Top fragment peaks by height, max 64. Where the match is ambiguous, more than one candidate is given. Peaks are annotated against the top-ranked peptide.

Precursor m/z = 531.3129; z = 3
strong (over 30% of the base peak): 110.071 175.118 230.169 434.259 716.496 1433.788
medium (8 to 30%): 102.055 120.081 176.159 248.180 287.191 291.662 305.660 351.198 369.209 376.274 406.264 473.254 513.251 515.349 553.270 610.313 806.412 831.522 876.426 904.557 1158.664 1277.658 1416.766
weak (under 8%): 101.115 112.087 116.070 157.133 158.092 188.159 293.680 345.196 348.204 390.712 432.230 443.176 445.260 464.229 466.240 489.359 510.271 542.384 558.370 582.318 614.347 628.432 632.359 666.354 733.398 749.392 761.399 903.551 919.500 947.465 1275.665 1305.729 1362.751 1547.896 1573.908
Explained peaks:
y(1) +R 175.118
y(4) +ALK[TMT6plex] 716.496
y(5) +D 831.522
y(8) +PTE 1158.664
y(9) +F 1305.729
b(1) +[TMT6plex]-G 287.191
b(2) +F 434.259
b(4) +PT 632.359
b(5) +E 761.399
b(6) +D 876.426
b(7) +A 947.465
y(1)-17 158.092
y(2)-17 515.349
y(3)-17 628.432
b(4)-18 614.347
a(2) 406.264
int PTED 443.176
int ALK[TMT6plex] 542.384
imm. E 102.055
imm. R-17 112.087
imm. F 120.081
intact tag 230.169
Peptide: [TMT6plex]-GFPTEDALK[TMT6plex]R (confidence 0.99)
Molecular formula: C66[13C]8H120N16[15N]2O20
Monoisotopic mass: 1590.9135 Da
Precursor mass error: +2.1 ppm
Intensity explained: 52%
Backbone bonds with an ion: 7 of 9
Source protein: VWFA domain-containing protein (NEMVEDRAFT_v1g207953, A7S7E3)
Location: 7444-7453
Organism: Nematostella vectensis
Neutral mass: 1590.917 Da

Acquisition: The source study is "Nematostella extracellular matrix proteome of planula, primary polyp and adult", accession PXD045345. Taxonomy: Nematostella vectensis. The sample: material: decellularized mesoglea (extracellular matrix). Proteins were digested with trypsin. MS used: Q Exactive.